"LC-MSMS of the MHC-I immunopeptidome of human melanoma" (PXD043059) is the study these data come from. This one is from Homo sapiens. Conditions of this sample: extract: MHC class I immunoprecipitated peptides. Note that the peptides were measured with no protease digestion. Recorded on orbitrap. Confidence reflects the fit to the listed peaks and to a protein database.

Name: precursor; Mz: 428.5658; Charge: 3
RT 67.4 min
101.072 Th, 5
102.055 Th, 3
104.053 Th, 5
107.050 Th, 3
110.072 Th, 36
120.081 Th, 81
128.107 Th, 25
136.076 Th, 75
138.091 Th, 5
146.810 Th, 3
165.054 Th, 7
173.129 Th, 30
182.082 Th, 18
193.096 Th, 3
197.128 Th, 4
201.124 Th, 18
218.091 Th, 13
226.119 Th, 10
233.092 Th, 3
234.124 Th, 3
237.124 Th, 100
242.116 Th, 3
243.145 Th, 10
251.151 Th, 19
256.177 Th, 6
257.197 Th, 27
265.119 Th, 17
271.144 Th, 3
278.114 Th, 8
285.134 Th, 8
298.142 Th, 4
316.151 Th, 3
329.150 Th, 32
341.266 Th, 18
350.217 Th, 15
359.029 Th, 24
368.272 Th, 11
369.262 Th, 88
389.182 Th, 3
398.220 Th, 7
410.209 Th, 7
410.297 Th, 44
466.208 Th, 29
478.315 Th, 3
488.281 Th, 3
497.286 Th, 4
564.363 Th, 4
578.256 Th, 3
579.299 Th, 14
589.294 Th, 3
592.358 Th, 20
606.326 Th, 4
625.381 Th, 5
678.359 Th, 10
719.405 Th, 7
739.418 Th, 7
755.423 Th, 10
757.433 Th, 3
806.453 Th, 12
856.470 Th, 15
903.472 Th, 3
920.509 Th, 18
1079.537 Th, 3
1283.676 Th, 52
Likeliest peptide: VTYNKVLHFY - 0.99
PTMs: none
Calculated mass: 1282.6710 Da
Bond coverage: 8 of 9
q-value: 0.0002
Protein: Protein transport protein Sec24C (SEC24C, P53992)
Taxon: Homo sapiens
Order not shown by the fragments: V1-T2
Ion assignments:
Imm-F: 120.081
Imm-Y: 136.076
p: 1283.676
Imm-H: 110.072
y2: 329.150
a2: 173.129
y3: 466.208
b2: 201.124
y1: 182.082
y7: 920.509
internal VLH: 350.217
y4: 579.299
y6: 806.453
y5: 678.359
internal LHF: 398.220
internal VLHF: 497.286
b5: 606.326
internal KVLH: 478.315
b5-NH3: 589.294
y7-NH3: 903.472